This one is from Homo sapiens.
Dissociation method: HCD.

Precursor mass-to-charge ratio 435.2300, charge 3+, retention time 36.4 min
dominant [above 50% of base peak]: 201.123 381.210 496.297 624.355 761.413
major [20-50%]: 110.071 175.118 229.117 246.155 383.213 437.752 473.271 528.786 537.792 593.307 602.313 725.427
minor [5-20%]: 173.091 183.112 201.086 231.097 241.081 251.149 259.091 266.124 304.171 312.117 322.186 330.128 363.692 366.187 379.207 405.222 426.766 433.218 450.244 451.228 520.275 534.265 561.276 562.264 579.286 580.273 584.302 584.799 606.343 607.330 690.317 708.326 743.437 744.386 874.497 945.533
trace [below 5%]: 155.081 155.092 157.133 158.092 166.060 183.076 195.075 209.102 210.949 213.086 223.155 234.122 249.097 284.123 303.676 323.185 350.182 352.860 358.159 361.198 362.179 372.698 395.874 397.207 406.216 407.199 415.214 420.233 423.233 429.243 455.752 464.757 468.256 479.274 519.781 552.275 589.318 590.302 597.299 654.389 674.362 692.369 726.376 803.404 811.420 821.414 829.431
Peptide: VEEALHQLHAR selected as M+1
Probability correct: 0.90
Other possibilities: none in contention
Formula: C56H91N19O17
Theoretical neutral mass: 1301.6840 Da
Bond coverage: 10 of 10
Order taken from the database: none
Annotation: 110.071 imm(H); 158.092 y1-NH3; 173.091 int EA-CO; 175.118 y1; 183.076 int EA-H2O; 201.086 int EA; 201.123 a2; 209.102 int HA; 223.155 int LH-CO; 229.117 b2; 231.097 int EE-CO; 241.081 int EE-H2O; 246.155 y2; 251.149 int LH; 259.091 int EE; 266.124 int HQ; 304.171 y5-NH3 2+; 312.117 int EEA-H2O; 322.186 int ALH; 330.128 int EEA; 358.159 b3; 366.187 y3-NH3; 372.698 y6-NH3 2+; 379.207 int LHQ; 381.210 y6 2+; 383.213 y3; 429.243 y7-NH3 2+; 437.752 y7 2+; 450.244 int ALHQ; 451.228 int EALH; 464.757 y8-NH3 2+; 473.271 y8 2+; 479.274 y4-NH3; 496.297 y4; 528.786 y9-H2O 2+; 537.792 y9 2+; 593.307 y10-H2O 2+; 602.313 y10 2+; 607.330 y5-NH3; 624.355 y5; 744.386 y6-NH3; 761.413 y6; 874.497 y7; 945.533 y8